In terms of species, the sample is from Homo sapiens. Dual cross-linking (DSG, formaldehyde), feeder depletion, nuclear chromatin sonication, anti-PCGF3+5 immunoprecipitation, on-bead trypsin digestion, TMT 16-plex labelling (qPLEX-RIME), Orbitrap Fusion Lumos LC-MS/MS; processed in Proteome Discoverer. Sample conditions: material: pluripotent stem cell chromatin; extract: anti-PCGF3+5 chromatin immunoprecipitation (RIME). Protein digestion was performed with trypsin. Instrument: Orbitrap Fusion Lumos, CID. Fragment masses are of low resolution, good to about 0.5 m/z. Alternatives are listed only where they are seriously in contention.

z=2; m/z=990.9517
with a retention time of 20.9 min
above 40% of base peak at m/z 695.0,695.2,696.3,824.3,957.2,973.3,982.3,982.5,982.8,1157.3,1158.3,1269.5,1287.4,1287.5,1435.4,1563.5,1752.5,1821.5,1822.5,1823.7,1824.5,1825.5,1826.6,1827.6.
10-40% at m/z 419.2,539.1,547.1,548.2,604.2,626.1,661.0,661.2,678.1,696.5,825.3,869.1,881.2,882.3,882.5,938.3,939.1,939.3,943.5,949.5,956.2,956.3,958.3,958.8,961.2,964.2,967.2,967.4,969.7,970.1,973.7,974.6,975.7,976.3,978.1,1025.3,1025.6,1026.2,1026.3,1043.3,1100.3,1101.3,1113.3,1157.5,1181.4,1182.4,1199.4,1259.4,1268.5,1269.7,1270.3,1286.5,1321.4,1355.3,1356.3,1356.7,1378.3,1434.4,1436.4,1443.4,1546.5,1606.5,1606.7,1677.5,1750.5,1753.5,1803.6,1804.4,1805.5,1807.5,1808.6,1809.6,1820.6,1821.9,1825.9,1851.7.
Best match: (tmtpro)-NQGGYGGSSSSS(-h2o)SYGSGR, probability 25%; or (tmtpro)-NQGGYGGSSSS(-h2o)SSYGSGR, probability 20%; or (tmtpro)-NQGGYGGSSSSSSYGS(-h2o)GR, probability 20%; or (tmtpro)-NQGGYGGSSSSSS(-h2o)YGSGR, probability 15%
The peaks do not settle the modification site.
Observed mass: 1979.889 Da
What each peak is for the first candidate: 419.2 = b1; 539.1 = y5; 547.1 = b2; 548.2 = b2+i; 604.2 = b3; 626.1 = y6; 661.2 = b4; 678.1 = y7-NH3; 695.2 = y7; 824.3 = b5; 825.3 = b5+i; 869.1 = y9; 881.2 = b6; 882.3 = b6+i; 938.3 = b7; 956.3 = y10; 982.3 = parent-H2O²⁺; 982.8 = parent-NH3²⁺; 1025.3 = b8; 1043.3 = y11; 1100.3 = y12; 1157.3 = y13; 1181.4 = b10-H2O; 1182.4 = b10-NH3; 1199.4 = b10; 1268.5 = b11-H2O; 1286.5 = b11; 1355.3 = b12; 1434.4 = y16